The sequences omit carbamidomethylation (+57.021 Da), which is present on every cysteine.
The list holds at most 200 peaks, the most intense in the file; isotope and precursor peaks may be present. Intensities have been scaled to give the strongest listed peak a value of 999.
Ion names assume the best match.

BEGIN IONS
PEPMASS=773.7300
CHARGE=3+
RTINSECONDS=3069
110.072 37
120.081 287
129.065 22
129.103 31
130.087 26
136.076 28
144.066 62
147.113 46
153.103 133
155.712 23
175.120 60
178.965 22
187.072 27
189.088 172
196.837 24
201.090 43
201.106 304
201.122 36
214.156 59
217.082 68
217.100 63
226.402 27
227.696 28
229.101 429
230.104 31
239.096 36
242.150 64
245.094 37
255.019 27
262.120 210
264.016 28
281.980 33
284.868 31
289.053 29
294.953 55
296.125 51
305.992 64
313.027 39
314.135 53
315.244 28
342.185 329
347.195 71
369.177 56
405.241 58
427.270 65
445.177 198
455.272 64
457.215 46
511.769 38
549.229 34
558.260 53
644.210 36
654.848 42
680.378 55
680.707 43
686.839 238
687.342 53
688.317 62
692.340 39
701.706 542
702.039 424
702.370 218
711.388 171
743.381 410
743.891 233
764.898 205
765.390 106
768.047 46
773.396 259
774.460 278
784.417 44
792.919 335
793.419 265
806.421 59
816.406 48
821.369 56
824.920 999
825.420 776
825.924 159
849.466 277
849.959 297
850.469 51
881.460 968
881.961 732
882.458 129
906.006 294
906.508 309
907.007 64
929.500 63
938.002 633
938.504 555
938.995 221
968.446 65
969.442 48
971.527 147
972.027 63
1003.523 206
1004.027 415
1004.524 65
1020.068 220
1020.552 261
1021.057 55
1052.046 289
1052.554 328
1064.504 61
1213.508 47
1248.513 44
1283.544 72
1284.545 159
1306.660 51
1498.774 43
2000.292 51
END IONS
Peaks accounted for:
175.120,y1 +R
686.839,y11 2+
743.381,y12 2+ +L
824.920,y13 2+ +Y
881.460,y14 2+ +L
938.002,y15 2+ +L
1003.523,y16 2+ +M
1052.046,y17 2+ +P
701.706,y17 3+
217.082,b2 +DT
314.135,b3 +P
445.177,b4 +M
558.260,b5 +L
792.919,b14 2+
654.848,y11-CH4SO 2+
711.388,y12-CH4SO 2+
849.466,y14-CH4SO 2+
906.006,y15-CH4SO 2+
929.500,y15-NH3 2+
971.527,y16-CH4SO 2+
296.125,b3-H2O
816.406,b7-H2O
692.340,b12-NH3 2+
1064.504,b18-NH3 2+
189.088,a2
768.047,p-NH3 3+
201.106,internal PM-CO
229.101,internal PM
342.185,internal PML
455.272,internal PMLL
110.072,imm(H)
136.076,imm(Y)
230.104,internal PM 13C
687.342,y11 2+ 13C
702.039,y17 3+ 13C
702.370,y17 3+ 13C2
793.419,b14 2+ 13C
825.420,y13 2+ 13C
825.924,y13 2+ 13C2
881.961,y14 2+ 13C
882.458,y14 2+ 13C2
906.508,y15-CH4SO 2+ 13C
907.007,y15-CH4SO 2+ 13C2
938.504,y15 2+ 13C
972.027,y16-CH4SO 2+ 13C
1004.027,y16 2+ 13C
1004.524,y16 2+ 13C2
1052.554,y17 2+ 13C
Sequence: DTPMLLYLNTHTALEQM[Oxidation]RR, probability 99%
PTMs: oxidation on M17 | Chemical formula: C99H163N29O31S2 | Calculated mass: 2318.1511 Da | Share of listed intensity explained: 70% | Cleavages seen: 9 of 18 | Neutral mass: 2318.168 Da | Stretches of unproven order: D1-T2, N9-L14, E15-R18

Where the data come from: The sample material stems from Homo sapiens. Enzyme used for proteolysis: trypsin. The technique used to fragment the peptides was HCD.